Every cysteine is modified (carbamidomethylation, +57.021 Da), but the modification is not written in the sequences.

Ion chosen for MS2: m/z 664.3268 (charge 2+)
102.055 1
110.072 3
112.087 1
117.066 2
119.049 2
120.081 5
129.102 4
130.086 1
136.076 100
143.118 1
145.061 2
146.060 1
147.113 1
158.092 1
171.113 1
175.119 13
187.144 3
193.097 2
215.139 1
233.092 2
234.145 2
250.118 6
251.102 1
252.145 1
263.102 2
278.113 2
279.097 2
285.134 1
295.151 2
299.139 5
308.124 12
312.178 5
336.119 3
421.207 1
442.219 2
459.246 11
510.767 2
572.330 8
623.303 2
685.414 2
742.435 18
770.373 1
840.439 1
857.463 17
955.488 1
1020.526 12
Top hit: SGYYDGLIFHR
Match confidence: 99%
Alternatives: none
PTMs: none
Intensity explained: 84%
Backbone bonds with an ion: 9 of 10
Species: Roseburia intestinalis
Labelled peaks: 175.119: y1+ | 312.178: y2+ | 459.246: y3+ | 572.330: y4+ | 685.414: y5+ | 742.435: y6+ | 857.463: y7+ | 1020.526: y8+ | 510.767: y8++ | 145.061: b2+ | 308.124: b3+ | 158.092: y1-NH3+ | 295.151: y2-NH3+ | 442.219: y3-NH3+ | 840.439: y7-NH3+ | 117.066: a2+ | 143.118: int. GL-CO | 171.113: int. GL | 251.102: int. YD-CO | 279.097: int. YD | 285.134: int. FH | 336.119: int. YDG | 110.072: imm. H | 112.087: imm. R-NH3 | 120.081: imm. F | 136.076: imm. Y

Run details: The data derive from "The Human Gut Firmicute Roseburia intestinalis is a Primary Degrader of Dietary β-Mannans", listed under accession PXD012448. Sample organism: Roseburia intestinalis L1-82. The sample: strain: L1-82; genome: PRJNA30005; medium: YCFA with 0.5% acetylated galactoglucomannan; time: mid-exponential phase. Protein cleavage by trypsin. Data were collected with HCD fragmentation on Q Exactive.